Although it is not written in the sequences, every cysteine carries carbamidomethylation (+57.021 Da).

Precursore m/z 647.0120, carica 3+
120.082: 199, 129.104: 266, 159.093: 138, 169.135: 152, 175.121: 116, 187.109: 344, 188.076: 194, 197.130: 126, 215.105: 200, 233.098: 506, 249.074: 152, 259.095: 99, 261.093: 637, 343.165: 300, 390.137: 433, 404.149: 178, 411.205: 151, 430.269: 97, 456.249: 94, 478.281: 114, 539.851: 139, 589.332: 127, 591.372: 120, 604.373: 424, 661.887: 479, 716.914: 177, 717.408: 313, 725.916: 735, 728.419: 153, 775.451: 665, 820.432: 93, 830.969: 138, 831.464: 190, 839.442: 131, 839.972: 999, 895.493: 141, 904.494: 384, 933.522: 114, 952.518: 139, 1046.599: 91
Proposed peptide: MEEVQDELIHRLTIGR, near certain, 99%
PTMs: none
Chemical formula: C82H139N25O27S
Calculated monoisotopic mass: 1937.9993 Da
Bond coverage: 8 of 15
Species: Homo sapiens
Precursor neutral mass: 1938.014 Da
Stretches of unproven order: L8-G15
Peak labels:
- 175.12: y(1)
- 233.10: a(2)
- 259.10: internal-EE
- 261.09: b(2)
- 343.17: internal-VQD
- 390.14: b(3)
- 539.85: y(9)^2+
- 604.37: y(10)^2+
- 661.89: y(11)^2+
- 716.91: y(12)-H2O^2+
- 717.41: y(12)-NH3^2+
- 725.92: y(12)^2+
- 775.45: y(13)^2+
- 830.97: y(14)-H2O^2+
- 831.46: y(14)-NH3^2+
- 839.97: y(14)^2+
- 895.49: y(15)-H2O^2+
- 904.49: y(15)^2+

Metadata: Taxonomy: Homo sapiens. Ion dissociation was performed by HCD.